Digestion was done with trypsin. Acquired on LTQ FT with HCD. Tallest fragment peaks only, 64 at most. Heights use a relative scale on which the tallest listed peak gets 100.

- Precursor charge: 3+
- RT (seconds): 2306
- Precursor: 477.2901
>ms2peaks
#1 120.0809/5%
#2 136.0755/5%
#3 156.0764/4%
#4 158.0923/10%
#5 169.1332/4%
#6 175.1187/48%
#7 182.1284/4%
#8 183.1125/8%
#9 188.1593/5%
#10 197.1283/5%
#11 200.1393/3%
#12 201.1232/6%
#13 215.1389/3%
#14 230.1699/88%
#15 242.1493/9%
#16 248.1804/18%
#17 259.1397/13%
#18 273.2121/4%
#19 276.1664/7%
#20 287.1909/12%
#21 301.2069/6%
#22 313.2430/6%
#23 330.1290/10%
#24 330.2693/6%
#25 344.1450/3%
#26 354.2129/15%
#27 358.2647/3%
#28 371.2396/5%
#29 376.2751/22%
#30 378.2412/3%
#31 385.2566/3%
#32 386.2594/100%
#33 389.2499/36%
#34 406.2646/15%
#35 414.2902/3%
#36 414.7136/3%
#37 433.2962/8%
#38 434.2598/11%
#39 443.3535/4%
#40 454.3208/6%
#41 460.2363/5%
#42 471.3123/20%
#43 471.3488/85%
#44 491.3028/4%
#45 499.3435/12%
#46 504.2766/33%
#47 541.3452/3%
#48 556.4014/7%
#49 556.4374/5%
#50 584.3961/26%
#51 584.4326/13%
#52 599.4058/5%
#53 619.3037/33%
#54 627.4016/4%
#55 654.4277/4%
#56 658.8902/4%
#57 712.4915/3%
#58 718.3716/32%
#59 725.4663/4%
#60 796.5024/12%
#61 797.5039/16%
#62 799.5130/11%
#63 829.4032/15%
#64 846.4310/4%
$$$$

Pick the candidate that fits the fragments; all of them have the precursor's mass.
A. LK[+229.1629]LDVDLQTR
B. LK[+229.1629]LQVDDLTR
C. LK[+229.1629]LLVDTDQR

B (LK[+229.1629]LQVDDLTR). Per candidate, the matched b and y ions number 6 for A, 11 for B and 5 for C.

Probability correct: 0.99
Peak identities: 158.0923 = y1-NH3; 175.1187 = y1; 197.1283 = LT-H2O internal; 215.1389 = LT internal; 230.1699 = tag ion; 242.1493 = LQ internal; 259.1397 = y2-NH3; 276.1664 = y2; 330.1290 = VDD internal; 344.1450 = DDL internal; 371.2396 = y3-H2O; 389.2499 = y3; 414.7136 = y7-H2O 2+; 443.3535 = a2; 454.3208 = b2-NH3; 471.3488 = b2; 504.2766 = y4; 556.4374 = a3; 584.4326 = b3; 599.4058 = K[+229.1629]LQ internal; 619.3037 = y5; 658.8902 = y9 2+; 712.4915 = b4; 718.3716 = y6; 829.4032 = y7-NH3; 846.4310 = y7